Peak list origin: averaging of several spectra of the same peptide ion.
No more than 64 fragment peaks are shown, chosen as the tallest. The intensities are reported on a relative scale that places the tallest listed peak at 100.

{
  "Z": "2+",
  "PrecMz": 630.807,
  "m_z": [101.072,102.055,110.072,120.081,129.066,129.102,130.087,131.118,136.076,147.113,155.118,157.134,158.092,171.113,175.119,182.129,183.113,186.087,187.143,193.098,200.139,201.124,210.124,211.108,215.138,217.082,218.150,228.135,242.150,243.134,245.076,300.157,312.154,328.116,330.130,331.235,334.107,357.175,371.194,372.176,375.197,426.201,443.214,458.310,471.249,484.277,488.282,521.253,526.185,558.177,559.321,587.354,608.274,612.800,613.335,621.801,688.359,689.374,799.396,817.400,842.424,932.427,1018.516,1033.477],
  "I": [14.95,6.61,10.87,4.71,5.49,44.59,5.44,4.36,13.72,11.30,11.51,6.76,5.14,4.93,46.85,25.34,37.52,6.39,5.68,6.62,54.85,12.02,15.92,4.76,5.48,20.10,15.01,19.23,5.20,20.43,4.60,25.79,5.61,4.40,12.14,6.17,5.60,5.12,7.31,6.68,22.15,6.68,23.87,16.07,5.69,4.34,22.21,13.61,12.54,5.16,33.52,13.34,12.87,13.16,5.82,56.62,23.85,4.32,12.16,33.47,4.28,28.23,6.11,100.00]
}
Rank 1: QVTDEEALAER (confidence 0.99)
Elemental formula: C51H85N15O22; Share of listed intensity explained: 62%; Cleavages seen: 8 of 10; Protein's organism: Escherichia coli; Order not shown by the fragments: Q1-V2, A9-E10
Peak identities:
175.119,y1
375.197,y3
488.282,y4
559.321,y5
688.359,y6
817.400,y7
932.427,y8
1033.477,y9
228.135,b2
158.092,y1-NH3
471.249,y4-NH3
799.396,y7-H2O
210.124,b2-H2O
211.108,b2-NH3
312.154,b3-NH3
426.201,b4-H2O
101.072,a1
200.139,a2
621.801,parent-H2O++
183.113,internal-VT-H2O
201.124,internal-VT
217.082,internal-TD
245.076,internal-DE
330.130,internal-EEA
443.214,internal-EEAL
102.055,immonium E
689.374,y6 M+1

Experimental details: The analysed material came from Escherichia coli. Frag. method: HCD.